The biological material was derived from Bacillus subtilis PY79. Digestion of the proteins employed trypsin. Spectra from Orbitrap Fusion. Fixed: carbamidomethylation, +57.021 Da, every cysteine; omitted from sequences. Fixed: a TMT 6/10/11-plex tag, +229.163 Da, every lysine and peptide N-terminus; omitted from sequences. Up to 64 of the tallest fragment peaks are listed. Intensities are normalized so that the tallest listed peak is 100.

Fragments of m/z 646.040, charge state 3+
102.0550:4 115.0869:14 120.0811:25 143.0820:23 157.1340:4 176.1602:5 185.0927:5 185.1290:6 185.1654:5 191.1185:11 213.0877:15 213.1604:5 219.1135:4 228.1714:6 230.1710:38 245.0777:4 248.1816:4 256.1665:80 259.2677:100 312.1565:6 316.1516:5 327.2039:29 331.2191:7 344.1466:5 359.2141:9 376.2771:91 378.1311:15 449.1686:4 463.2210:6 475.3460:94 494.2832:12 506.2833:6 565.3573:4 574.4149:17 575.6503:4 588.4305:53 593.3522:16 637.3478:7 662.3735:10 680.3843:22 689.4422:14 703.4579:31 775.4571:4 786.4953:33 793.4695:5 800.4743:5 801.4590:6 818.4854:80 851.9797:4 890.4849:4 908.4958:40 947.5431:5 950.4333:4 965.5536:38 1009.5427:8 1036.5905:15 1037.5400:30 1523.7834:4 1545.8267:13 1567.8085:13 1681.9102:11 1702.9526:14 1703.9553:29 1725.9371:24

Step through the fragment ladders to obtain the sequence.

The neutral mass calculated from the precursor m/z 646.040 and charge 3+ is 1935.098 Da.

From a start of water plus a proton (19.018), the y ions read from the C-terminal end:
y1 376.2771: +357.2593 = K(+229.16)
y2 475.3460: +99.0689 = V
y3 574.4149: +99.0689 = V
y4 689.4422: +115.0273 = D
y5 786.4953: +97.0531 = P
The gap from the last y ion to the whole peptide (MH+) is 1149.61, which corresponds to an unread stretch

b ladder (N-terminus first), start = proton (1.007):
b1 331.2191: +330.2118 = T with the terminal +229.16
b2 494.2832: +163.0641 = Y
b3 593.3522: +99.0690 = V
b4 680.3843: +87.0321 = S
b5 793.4695: +113.0852 = L/I
b6 908.4958: +115.0263 = D
b7 1037.5400: +129.0442 = E

Across the two ladders, b 1037.5400 to the complement of y 786.4953: 113.08 = L/I

The spectrum matches TYVSIDEIPDVVK, whose calculated mass is 1935.097 Da. Caveat: nothing in these steps tells L from I.

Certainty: very high, 99%
Explained peaks: 475.3460 (y2); 376.2771 (y1); 908.4958 (b6); 230.1710 (cleaved tag); 786.4953 (y5); 1037.5400 (b7); 680.3843 (b4); 574.4149 (y3); 593.3522 (b3); 689.4422 (y4); 494.2832 (b2); 662.3735 (b4-H2O); 1009.5427 (a7); 331.2191 (b1); 312.1565 (int. PDV); 793.4695 (b5); 316.1516 (int. SID); 890.4849 (b6-H2O); 565.3573 (a3); 102.0550 (imm(E)); 775.4571 (b5-H2O)